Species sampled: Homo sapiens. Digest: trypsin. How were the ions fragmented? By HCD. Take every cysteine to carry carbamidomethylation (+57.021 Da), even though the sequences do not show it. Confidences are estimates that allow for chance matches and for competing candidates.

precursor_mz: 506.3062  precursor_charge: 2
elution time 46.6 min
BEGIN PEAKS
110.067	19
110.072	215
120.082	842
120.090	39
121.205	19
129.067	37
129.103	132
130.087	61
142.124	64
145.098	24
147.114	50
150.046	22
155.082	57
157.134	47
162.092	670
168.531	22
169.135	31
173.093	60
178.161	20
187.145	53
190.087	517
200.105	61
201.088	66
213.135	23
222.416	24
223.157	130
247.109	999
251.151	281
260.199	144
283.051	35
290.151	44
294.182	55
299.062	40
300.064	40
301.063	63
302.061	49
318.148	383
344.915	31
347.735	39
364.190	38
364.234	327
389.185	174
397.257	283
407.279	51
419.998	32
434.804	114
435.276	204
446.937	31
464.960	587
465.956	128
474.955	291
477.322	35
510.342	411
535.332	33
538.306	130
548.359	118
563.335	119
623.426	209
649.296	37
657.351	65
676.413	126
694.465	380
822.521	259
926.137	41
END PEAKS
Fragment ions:
- 110.072: imm H
- 120.082: imm F
- 129.067: int. GA
- 129.103: y1-H2O
- 130.087: y1-NH3
- 147.114: y1
- 162.092: a1
- 190.087: b1
- 200.105: int. GAA
- 223.157: int. LH-CO
- 247.109: b2
- 251.151: int. LH
- 260.199: y2
- 290.151: a3
- 318.148: b3
- 347.735: y6 2+
- 364.234: int. ILH
- 389.185: b4
- 397.257: y3
- 435.276: int. AILH
- 477.322: int. ILHI
- 510.342: y4
- 623.426: y5
- 694.465: y6
- 822.521: y8
Peptide call: (ac)-FGAAILHIK
P(correct): 0.99
Molecular formula: C49H78N12O11
Source protein: piRNA biogenesis protein EXD1 (EXD1, Q8NHP7)
Protein positions: 88-96
Neutral mass: 1010.598 Da